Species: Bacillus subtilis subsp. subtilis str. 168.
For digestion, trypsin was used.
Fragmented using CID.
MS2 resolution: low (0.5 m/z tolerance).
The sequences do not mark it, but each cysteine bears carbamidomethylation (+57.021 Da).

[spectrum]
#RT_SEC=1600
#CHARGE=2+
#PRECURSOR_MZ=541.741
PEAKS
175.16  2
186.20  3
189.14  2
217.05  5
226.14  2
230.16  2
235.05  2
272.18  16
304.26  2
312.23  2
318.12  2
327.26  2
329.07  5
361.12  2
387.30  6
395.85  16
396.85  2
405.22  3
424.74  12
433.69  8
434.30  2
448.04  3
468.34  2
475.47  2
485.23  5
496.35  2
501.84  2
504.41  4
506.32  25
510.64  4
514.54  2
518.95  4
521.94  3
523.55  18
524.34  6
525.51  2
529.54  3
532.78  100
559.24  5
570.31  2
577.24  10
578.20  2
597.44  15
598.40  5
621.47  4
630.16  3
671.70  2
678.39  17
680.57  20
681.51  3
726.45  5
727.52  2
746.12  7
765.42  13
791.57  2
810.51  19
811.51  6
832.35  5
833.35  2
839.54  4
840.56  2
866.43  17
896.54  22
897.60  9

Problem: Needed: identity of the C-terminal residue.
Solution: Arginine, symbol R.

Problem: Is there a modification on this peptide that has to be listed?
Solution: The answer is no.

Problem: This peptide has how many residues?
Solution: The peptide is 10 residues long.

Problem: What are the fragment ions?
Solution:
mz,ion
175.16,y1 +R
506.32,y4 +PSF
621.47,y5 +D
678.39,y6 +G
765.42,y7 +S
866.43,y8 +T
433.69,y8++
217.05,b2 +TD
318.12,b3 +T
405.22,b4 +S
577.24,b6 +GD
424.74,y8-H2O++
387.30,b4-H2O
559.24,b6-H2O
532.78,prec-H2O++
578.20,b6 isotope

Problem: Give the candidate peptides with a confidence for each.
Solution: TDTSGDPSFR (prob. 99%)

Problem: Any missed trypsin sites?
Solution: Count: 0.

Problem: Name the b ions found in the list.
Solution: b2, b3, b4 and b6.

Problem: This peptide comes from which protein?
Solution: Dimodular nonribosomal peptide synthase (dhbF, P45745), residues 1347 to 1356.